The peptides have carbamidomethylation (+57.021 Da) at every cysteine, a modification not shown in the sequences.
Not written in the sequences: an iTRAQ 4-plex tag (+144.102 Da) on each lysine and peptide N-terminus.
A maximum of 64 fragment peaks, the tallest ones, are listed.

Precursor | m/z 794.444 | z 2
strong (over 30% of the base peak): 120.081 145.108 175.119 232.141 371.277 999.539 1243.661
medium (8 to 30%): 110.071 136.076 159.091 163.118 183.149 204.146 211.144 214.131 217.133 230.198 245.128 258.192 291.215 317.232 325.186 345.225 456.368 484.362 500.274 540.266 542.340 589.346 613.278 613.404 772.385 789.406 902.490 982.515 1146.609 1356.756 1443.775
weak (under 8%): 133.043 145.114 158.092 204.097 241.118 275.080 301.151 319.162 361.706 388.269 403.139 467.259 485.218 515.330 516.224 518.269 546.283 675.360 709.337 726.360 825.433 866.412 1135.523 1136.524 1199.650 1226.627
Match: SLPFPLNCQLVR 0.99
Mods: only the fixed ones | Cleavages seen: 9 of 11 | Stretches of unproven order: Q9-V11
Assignments: y1+ at 175.119 | y4+ at 515.330 | y5+ at 675.360 | y6+ at 789.406 | y7+ at 902.490 | y8+ at 999.539 | y8++ at 500.274 | y9+ at 1146.609 | y10+ at 1243.661 | y11+ at 1356.756 | b1+ at 232.141 | b2+ at 345.225 | b4+ at 589.346 | y1-NH3+ at 158.092 | y8-NH3+ at 982.515 | y10-NH3+ at 1226.627 | a1+ at 204.146 | a2+ at 317.232 | internal-LP-CO at 183.149 | internal-LP at 211.144 | internal-PF-CO at 217.133 | internal-PF at 245.128 | internal-NC at 275.080 | internal-PLN at 325.186 | internal-NCQ at 403.139 | internal-PLNC at 485.218 | internal-LNCQ at 516.224 | internal-PLNCQ at 613.278 | internal-PLNCQL at 726.360 | imm. F at 120.081 | imm. C(cam) at 133.043 | cleaved tag at 145.108

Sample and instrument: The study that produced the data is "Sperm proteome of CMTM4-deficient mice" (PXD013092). The analysed material came from Mus musculus. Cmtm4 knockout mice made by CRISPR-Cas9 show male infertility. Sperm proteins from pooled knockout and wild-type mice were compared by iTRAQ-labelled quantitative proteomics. The sample: material: sperm; itraq mix: Cmtm4 knockout and wild type. The proteins underwent trypsin digestion. The instrument in this experiment was Q Exactive.